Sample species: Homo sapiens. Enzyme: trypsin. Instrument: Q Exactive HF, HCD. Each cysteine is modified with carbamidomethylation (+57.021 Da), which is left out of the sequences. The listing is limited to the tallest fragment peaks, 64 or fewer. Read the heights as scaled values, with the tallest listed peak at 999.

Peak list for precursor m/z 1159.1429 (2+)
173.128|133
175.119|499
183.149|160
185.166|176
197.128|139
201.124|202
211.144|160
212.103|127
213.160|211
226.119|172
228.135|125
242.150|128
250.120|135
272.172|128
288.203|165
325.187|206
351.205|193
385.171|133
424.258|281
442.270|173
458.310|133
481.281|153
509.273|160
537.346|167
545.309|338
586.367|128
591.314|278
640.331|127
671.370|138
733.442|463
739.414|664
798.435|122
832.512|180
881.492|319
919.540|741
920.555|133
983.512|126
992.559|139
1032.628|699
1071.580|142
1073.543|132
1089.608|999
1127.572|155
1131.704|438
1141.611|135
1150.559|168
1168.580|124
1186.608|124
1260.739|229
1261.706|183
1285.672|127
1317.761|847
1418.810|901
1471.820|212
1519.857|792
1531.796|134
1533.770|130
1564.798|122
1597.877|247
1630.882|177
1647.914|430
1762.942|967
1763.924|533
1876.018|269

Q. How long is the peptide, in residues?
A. 22 amino acid residues.

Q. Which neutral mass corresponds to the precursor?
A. (m/z − 1.00728) × 2 = 2316.271 Da.

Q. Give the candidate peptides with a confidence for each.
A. {"VIAGTIDQTTGEVLSVFQAVLR": "very high"}

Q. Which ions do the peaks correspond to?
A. 1762.94: y16, 1418.81: y13, 1317.76: y12, 1519.86: y14, 919.54: y8, 1032.63: y9, 175.12: y1, 733.44: y6, 1131.70: y10, 1647.91: y15, 881.49: b9-H2O, 424.26: b5-H2O, 1876.02: y17, 1260.74: y11, 213.16: b2, 201.12: internal LS, 832.51: y7, 1630.88: y15-NH3, 185.17: a2, 442.27: b5, 537.35: b6-H2O, 288.20: y2, 458.31: y4, 173.13: internal LS-CO, 586.37: y5, 242.15: internal IAG, 1285.67: b13, 983.51: b10-NH3, 1168.58: b12-H2O, 1186.61: b12, 798.44: b8

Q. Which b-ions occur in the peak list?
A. b2, b5, b8, b12 and b13.